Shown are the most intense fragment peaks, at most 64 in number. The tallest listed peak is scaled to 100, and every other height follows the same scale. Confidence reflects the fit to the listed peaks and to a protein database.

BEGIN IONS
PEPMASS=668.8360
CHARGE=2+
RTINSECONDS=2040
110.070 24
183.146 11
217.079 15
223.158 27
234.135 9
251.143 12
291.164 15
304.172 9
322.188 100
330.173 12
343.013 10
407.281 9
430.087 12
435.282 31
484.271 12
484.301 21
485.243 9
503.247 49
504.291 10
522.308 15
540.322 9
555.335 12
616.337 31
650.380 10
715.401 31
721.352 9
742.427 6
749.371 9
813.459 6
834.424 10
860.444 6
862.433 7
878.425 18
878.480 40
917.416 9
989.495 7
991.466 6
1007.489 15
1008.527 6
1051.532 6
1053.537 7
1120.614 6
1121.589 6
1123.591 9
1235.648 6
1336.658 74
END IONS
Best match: TDLEYVLPDGSK
How sure: secure, 99%
Mods: none
Formula: C59H93N13O22
Error: +1.2 ppm
Share of listed intensity explained: 35%
Bond coverage: 6 of 11
Protein: Mannonate dehydratase (uxuA, Q8XEG9)
Neutral mass: 1335.657 Da
Residues the ladder does not order: T1-D2, E4-Y5, P8-D9, G10-K12
Peak labels: 291.164 y3; 503.247 y5; 616.337 y6; 715.401 y7; 1007.489 y9; 217.079 b2; 721.352 b6; 834.424 b7; 485.243 y5-H2O; 860.444 y8-H2O; 989.495 y9-H2O; 1336.658 precursor

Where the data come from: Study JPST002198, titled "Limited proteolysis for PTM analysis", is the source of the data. Protease for the digest: trypsin. The spectra were recorded on TripleTOF 5600.